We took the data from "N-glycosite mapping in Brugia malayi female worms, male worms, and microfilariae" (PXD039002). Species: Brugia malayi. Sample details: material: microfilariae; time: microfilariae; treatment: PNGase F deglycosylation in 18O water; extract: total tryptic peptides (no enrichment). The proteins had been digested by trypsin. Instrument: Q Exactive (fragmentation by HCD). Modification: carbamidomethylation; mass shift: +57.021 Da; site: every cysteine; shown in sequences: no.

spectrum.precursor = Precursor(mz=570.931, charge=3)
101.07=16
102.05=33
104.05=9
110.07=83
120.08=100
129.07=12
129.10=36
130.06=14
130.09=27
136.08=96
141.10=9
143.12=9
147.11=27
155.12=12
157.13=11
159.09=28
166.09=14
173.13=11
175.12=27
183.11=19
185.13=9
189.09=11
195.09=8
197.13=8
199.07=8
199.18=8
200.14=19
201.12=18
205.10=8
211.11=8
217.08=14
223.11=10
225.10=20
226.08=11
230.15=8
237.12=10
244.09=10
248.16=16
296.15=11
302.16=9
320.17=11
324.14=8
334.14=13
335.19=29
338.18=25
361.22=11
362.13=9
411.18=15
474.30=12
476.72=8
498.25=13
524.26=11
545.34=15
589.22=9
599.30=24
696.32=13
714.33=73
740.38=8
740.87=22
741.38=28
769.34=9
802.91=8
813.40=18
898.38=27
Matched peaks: 147.11 = y(1); 248.16 = y(2); 335.19 = y(3); 498.25 = y(4); 599.30 = y(5); 714.33 = y(6); 813.40 = y(7); 201.12 = b(2); 338.18 = b(3); 524.26 = b(4); 769.34 = b(6); 898.38 = b(7); 129.10 = y(1)-H2O; 130.09 = y(1)-NH3; 230.15 = y(2)-H2O; 696.32 = y(6)-H2O; 183.11 = b(2)-H2O; 320.17 = b(3)-H2O; 173.13 = a(2); 189.09 = int. ST; 199.07 = int. DT-H2O; 217.08 = int. DT; 225.10 = int. SH; 226.08 = int. NE-H2O; 244.09 = int. NE; 296.15 = int. HW-CO; 324.14 = int. HW; 411.18 = int. SHW; 102.05 = E immonium; 104.05 = M immonium; 110.07 = H immonium; 136.08 = Y immonium; 159.09 = W immonium
Sequence: LSHWMNEVDTYSTK
P(correct): 99%
Close rivals: nothing close
Mods: none
Chemical formula: C75H111N19O25S
Monoisotopic mass: 1709.7719 Da
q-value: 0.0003
From protein: small monomeric GTPase (Bma-rab-18, A0A1I9G785)
Precursor neutral mass: 1709.771 Da
Residues whose order the peaks leave open: L1-S2, M5-N6